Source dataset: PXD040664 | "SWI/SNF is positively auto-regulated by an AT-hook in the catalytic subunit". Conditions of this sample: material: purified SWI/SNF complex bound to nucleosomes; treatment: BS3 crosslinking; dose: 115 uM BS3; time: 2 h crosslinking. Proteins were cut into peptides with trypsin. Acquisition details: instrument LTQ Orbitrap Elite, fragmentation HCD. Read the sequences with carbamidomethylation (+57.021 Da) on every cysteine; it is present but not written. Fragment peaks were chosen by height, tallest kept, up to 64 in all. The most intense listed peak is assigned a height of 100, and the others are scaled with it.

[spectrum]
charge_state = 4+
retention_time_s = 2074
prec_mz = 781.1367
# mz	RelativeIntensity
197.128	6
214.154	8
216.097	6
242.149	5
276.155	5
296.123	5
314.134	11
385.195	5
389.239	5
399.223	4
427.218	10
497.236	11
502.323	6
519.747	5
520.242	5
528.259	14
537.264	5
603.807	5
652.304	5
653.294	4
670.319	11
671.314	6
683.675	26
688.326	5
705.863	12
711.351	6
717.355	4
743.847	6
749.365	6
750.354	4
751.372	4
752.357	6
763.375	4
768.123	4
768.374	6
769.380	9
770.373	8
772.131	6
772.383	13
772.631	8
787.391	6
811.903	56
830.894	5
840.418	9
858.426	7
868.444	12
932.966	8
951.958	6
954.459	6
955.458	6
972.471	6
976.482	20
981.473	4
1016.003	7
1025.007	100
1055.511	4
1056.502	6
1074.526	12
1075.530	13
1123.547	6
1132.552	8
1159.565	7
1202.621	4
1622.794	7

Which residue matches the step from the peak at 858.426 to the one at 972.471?
That is a gap of 114.045, so it matches asparagine (N) (residue mass 114.043).

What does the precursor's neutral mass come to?
Taking the proton mass 1.00728 off the m/z and then multiplying by 4 gives 3120.518 Da.

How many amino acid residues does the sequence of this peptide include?
A total of 29 residues.

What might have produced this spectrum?
QLGNTSSVANTPSEIPDAHKAEQEDIIEK
How sure: 0.99

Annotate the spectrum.
214.154 = a2, 216.097 = int NT, 242.149 = b2, 276.155 = y2, 296.123 = int PSE-H2O, 314.134 = int PSE, 389.239 = y3, 427.218 = int PSEI, 497.236 = b5-NH3, 502.323 = y4, 670.319 = b7-H2O, 683.675 = y18 3+, 688.326 = b7, 705.863 = y12 2+, 717.355 = y19 3+, 763.375 = y13 2+, 769.380 = b8-H2O, 770.373 = b8-NH3, 787.391 = b8, 811.903 = y14 2+, 840.418 = b9-H2O, 858.426 = b9, 868.444 = y15 2+, 932.966 = y16 2+, 954.459 = b10-H2O, 955.458 = b10-H2O iso1, 972.471 = b10, 976.482 = y17 2+, 1025.007 = y18 2+, 1055.511 = b11-H2O, 1056.502 = b11-NH3, 1074.526 = y9, 1075.530 = y19 2+, 1123.547 = y20-H2O 2+, 1132.552 = y20 2+, 1159.565 = y21-NH3 2+, 1202.621 = y10, 1622.794 = y14

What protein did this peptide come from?
SWI/SNF complex subunit SWI3 (SWI3, P32591), residues 225 to 253.

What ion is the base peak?
Identity of m/z 1025.007: y18 2+ - the last 18 residues (PSEIPDAHKAEQEDIIEK), charge 2+.